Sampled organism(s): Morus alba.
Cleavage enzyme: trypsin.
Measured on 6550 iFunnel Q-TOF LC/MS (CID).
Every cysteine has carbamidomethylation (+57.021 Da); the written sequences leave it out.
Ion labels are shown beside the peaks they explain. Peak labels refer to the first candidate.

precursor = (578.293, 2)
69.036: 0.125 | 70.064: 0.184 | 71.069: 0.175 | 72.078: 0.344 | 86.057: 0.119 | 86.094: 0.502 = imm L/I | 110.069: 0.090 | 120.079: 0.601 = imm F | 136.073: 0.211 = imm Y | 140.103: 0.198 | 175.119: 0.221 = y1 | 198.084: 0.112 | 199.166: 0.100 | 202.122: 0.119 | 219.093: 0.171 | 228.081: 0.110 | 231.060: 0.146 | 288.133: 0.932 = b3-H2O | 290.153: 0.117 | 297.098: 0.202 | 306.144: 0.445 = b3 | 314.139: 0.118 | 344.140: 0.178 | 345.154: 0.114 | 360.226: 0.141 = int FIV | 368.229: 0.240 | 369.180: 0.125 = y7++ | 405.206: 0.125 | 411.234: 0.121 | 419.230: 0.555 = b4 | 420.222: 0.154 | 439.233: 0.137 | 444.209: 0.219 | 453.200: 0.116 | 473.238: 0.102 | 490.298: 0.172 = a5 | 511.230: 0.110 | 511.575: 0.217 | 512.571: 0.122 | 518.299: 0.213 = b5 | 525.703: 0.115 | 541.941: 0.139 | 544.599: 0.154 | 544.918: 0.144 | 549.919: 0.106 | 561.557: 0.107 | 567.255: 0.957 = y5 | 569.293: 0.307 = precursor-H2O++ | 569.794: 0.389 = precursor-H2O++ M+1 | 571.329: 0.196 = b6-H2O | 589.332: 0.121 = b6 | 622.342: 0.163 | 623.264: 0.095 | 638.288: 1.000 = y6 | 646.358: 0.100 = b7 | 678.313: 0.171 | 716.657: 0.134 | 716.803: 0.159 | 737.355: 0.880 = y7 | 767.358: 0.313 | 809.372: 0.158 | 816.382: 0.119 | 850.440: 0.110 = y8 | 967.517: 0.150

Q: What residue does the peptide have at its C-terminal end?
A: That is arginine (R).

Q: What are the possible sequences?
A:
  GTFIVAGGYDR	0.99

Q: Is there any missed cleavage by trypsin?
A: The peptide contains none.

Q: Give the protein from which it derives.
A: Putative 12-oxophytodienoate reductase 11 (L484_014299, W9S0R4, Morus notabilis), residues 298 to 308; number of other genes with the same peptide: 1.